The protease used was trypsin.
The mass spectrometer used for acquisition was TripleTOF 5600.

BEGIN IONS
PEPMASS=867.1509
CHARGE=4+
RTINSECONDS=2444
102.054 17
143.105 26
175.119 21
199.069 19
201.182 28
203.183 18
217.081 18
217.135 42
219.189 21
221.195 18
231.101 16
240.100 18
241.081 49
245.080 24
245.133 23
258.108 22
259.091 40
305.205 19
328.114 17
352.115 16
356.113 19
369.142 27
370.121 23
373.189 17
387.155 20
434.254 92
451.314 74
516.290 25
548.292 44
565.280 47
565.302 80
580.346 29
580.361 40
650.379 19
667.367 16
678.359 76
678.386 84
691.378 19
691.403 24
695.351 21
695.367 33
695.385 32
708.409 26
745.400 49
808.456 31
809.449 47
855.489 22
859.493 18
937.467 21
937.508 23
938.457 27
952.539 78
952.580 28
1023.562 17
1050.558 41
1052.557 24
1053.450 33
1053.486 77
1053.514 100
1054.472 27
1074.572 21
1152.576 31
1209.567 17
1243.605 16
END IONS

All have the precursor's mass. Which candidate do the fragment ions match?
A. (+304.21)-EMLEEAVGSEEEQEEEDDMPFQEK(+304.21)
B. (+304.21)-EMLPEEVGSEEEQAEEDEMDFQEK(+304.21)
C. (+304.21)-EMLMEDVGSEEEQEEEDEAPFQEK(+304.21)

Choice C, (+304.21)-EMLMEDVGSEEEQEEEDEAPFQEK(+304.21).

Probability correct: 0.99
Peak identities: y1 (451.314), y2 (580.361), y3 (708.409), y4 (855.489), y5 (952.539), y6 (1023.562), b1 (434.254), b2 (565.302), b3 (678.386), b5 (938.457), b6 (1053.486), b7 (1152.576), b8 (1209.567), y3-NH3 (691.403), a3 (650.379), internal PFQ (373.189), imm. E (102.054)